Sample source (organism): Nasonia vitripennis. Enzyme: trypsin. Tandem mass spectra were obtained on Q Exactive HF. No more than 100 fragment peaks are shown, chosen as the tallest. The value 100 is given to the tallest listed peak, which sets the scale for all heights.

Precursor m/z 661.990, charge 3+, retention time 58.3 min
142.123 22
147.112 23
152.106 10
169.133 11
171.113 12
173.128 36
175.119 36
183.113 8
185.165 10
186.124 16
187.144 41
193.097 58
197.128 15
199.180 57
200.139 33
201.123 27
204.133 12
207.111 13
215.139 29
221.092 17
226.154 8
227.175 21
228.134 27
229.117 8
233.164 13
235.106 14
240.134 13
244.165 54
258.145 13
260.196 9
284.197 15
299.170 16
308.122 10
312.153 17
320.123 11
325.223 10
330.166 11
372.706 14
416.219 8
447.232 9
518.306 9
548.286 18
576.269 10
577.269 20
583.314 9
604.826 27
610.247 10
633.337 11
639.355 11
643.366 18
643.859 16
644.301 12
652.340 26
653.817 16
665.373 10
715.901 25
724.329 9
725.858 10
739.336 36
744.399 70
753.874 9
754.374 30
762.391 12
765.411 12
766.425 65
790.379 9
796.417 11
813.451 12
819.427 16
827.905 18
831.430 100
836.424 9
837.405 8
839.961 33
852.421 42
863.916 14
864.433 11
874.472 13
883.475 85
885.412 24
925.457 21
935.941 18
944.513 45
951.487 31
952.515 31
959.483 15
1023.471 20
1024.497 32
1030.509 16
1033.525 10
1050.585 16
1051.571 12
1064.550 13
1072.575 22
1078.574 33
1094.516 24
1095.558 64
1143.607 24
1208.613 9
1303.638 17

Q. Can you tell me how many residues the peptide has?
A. 17 residues long.

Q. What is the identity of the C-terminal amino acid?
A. Arginine [R].

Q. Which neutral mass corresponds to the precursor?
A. Neutral mass = 3 × (m/z − 1.00728) = 1982.948 Da.

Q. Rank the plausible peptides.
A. LTDFGFC[+57.0215]AQISPEQSKR
Conf.: near certain
Next best: none close

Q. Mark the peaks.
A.
- 175.12: y1+
- 187.14: a2+
- 197.13: b2-H2O+
- 215.14: b2+
- 312.15: b3-H2O+
- 320.12: int(DFG)
- 330.17: b3+
- 372.71: y6++
- 416.22: y7++
- 518.31: y4+
- 725.86: y12++
- 744.40: y6+
- 754.37: y13++
- 827.91: y14++
- 831.43: y7+
- 885.41: y15++
- 935.94: y16++
- 944.51: y8+
- 1072.58: y9+
- 1143.61: y10+
- 1303.64: y11+

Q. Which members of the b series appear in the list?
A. b2 and b3.

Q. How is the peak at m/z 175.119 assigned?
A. m/z 175.119 is labelled y1+, which refers to the last residue (R), charge 1+.